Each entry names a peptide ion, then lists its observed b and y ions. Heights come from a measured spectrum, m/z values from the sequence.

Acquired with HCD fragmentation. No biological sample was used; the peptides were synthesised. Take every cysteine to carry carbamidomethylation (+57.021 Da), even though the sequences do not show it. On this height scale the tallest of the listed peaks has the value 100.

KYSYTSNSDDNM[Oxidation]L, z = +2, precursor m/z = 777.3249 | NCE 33
132.102	25	y1+
279.137	100	y2+
292.166	71	b2+
379.198	38	b3+
393.180	21	y3+
466.211	4	b8++
508.207	8	y4+
542.261	46	b4+
643.309	50	b5+
711.778	46	b12++
730.341	21	b6+
844.384	42	b7+
1046.443	33	b9+
1161.469	50	b10+
1275.512	46	b11+

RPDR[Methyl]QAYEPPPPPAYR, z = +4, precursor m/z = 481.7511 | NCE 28
175.119	2	y1+
302.166	3	y5++
344.174	3	b8+++
350.692	2	y6++
369.704	4	b6++
376.525	2	b9+++
409.219	2	y3+
451.236	15	b7++
506.272	35	y4+
515.757	100	b8++
564.283	91	b9++
603.325	39	y5+
612.810	2	b10++
700.378	14	y6+
797.430	1	y7+

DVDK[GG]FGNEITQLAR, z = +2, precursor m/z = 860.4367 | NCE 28
175.119	9	y1+
215.103	5	b2+
246.156	14	y2+
330.130	2	b3+
359.240	12	y3+
487.299	9	y4+
572.267	16	b4+
588.346	31	y5+
695.875	16	y11++
701.430	14	y6+
719.336	15	b5+
753.389	21	y12++
776.357	3	b6+
802.923	2	y13++
830.473	16	y7+
890.400	3	b7+
944.516	16	y8+
1001.537	100	y9+
1019.443	4	b8+
1132.527	5	b9+
1148.606	82	y10+
1233.575	2	b10+
1361.633	2	b11+
1390.744	2	y11+
1474.717	3	b12+
1505.771	5	y12+
1545.754	1	b13+

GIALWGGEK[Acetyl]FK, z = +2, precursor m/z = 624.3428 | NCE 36
147.113	5	y1+
171.113	73	b2+
242.150	100	b3+
294.181	15	y2+
355.234	6	b4+
464.287	24	y3+
541.313	5	b5+
593.329	6	y4+
598.335	1	b6+
650.351	20	y5+
707.372	97	y6+
784.399	1	b8+
893.452	78	y7+
1006.536	13	y8+
1077.573	12	y9+

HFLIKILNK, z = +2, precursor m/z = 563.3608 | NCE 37
147.113	20	y1+
261.156	56	y2+
285.135	100	b2+
374.240	34	y3+
376.745	8	b6++
398.219	35	b3+
433.287	3	b7++
487.324	21	y4+
490.308	1	b8++
494.831	3	y8++
511.303	30	b4+
615.419	34	y5+
639.398	11	b5+
728.503	19	y6+
752.482	10	b6+
841.587	21	y7+
979.609	1	b8+
988.655	13	y8+

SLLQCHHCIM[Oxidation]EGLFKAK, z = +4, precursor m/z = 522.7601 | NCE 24
147.113	2	y1+
201.123	14	b2+
218.150	2	y2+
247.160	2	y4++
314.207	2	b3+
332.213	3	y6++
346.245	1	y3+
432.860	2	b10+++
475.874	2	b11+++
493.313	7	y4+
494.881	2	b12+++
496.248	2	y12+++
549.591	5	y13+++
575.268	1	b9++
592.278	14	y14+++
606.397	3	y5+
606.809	1	y10++
624.297	6	b15+++
629.972	100	y15+++
648.786	3	b10++
663.419	2	y6+
667.667	2	y16+++
675.339	1	y11++
713.307	4	b11++
741.818	9	b12++
798.360	1	b13++
823.884	3	y13++

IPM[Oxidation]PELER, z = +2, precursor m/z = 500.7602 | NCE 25
175.119	2	y1+
211.144	3	b2+
358.180	3	b3+
395.692	9	y6++
444.218	100	y7++
643.341	21	y5+
790.376	6	y6+
887.429	3	y7+

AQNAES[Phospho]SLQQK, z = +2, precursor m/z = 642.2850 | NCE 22
147.113	17	y1+
200.103	84	b2+
275.171	30	y2+
314.146	25	b3+
385.183	21	b4+
403.230	21	y3+
514.226	13	b5+
516.314	6	y4+
542.737	21	y9++
603.346	12	y5+
606.766	11	y10++
770.344	30	y6+
899.387	21	y7+
970.424	28	y8+
1009.399	9	b9+
1084.467	100	y9+
1137.457	7	b10+

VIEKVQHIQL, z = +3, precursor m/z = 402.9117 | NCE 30
132.102	100	y1+
213.160	58	b2+
260.160	46	y2+
373.245	8	y3+
417.745	58	b7++
433.266	71	y7++
470.297	21	b4+
474.287	4	b8++
497.788	50	y8++
510.303	38	y4+
538.317	8	b9++
554.330	42	y9++
569.366	8	b5+
638.362	17	y5+
697.424	8	b6+
737.430	38	y6+
834.483	33	b7+
865.525	38	y7+
947.567	8	b8+
994.568	12	y8+

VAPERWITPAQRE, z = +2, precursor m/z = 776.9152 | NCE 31
171.113	27	b2+
304.162	12	y2+
553.309	39	b5+
578.815	100	y9++
600.310	67	y5+
691.862	55	y11++
701.358	67	y6+
703.389	76	b12++
727.381	15	y12++
739.389	15	b6+
814.442	36	y7+
852.473	24	b7+
953.520	48	b8+
1000.521	79	y8+

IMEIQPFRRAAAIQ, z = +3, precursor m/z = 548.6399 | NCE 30
147.076	5	y1+
245.132	6	b2+
374.174	2	b3+
515.301	3	y9++
579.331	4	y10++
635.873	18	y11++
692.880	6	b12++
700.394	100	y12++
749.422	3	b13++
765.914	79	y13++

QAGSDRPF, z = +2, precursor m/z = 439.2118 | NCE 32
166.086	1	y1+
200.103	6	b2+
257.124	2	b3+
263.139	29	y2+
308.146	1	b6++
311.153	10	y5++
339.664	3	y6++
356.672	22	b7++
419.240	25	y3+
534.267	49	y4+
621.299	26	y5+
678.321	100	y6+
749.358	23	y7+